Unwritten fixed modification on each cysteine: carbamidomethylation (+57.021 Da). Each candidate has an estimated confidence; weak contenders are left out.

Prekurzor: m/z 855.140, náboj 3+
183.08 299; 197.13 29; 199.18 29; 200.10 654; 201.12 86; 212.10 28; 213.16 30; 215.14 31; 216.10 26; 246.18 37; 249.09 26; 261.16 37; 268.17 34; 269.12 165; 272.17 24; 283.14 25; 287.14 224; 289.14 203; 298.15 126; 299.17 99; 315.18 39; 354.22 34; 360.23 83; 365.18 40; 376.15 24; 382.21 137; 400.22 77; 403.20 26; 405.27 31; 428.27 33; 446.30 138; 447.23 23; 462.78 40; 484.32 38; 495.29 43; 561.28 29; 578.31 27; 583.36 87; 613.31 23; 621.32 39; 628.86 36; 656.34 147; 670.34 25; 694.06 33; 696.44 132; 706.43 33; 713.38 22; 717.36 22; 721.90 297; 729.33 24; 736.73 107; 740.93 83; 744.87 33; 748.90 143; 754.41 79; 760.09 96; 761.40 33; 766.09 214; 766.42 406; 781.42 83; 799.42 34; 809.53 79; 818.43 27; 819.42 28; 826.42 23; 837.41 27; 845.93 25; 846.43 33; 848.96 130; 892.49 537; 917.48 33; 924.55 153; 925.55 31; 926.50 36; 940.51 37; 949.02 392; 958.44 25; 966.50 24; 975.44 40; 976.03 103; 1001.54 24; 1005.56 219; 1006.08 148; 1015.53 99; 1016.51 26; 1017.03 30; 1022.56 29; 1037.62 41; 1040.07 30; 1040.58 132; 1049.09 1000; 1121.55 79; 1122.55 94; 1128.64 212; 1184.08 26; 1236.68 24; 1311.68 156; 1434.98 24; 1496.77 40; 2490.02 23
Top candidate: (-17.03)-QRAQSLLSTDREASIDILHSIVK
ID confidence: probable
PTMs: cyclisation to pyroglutamate on the N-terminus
Calculated mass: 2562.3766 Da
Backbone bonds with an ion: 13 of 22
Neutral mass: 2562.398 Da
Stretches of unproven order: Q1-R2, A3-Q4, T9-D10, R11-I15, S20-I21, V22-K23
Identified fragments: 246.18 [y(2)], 446.30 [y(4)], 583.36 [y(5)], 696.44 [y(6)], 809.53 [y(7)], 405.27 [y(7)(2+)], 924.55 [y(8)], 462.78 [y(8)(2+)], 740.93 [y(13)(2+)], 848.96 [y(15)(2+)], 892.49 [y(16)(2+)], 949.02 [y(17)(2+)], 1005.56 [y(18)(2+)], 1049.09 [y(19)(2+)], 766.09 [y(21)(3+)], 215.14 [y(4)-NH3(2+)], 940.51 [y(17)-NH3(2+)], 1040.07 [y(19)-H2O(2+)], 1040.58 [y(19)-NH3(2+)], 269.12 [b(5)-NH3(2+)], 382.21 [b(7)-NH3(2+)], 287.14 [AQS internal], 400.22 [AQSL internal], 766.42 [y(21)(3+) 13C]

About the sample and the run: The specimen is from Homo sapiens. Experimental condition: strain: K562; material: cultured cells; fraction: SCX fraction 4; method: Q Exactive, label-free. MS/MS fragmentation: HCD.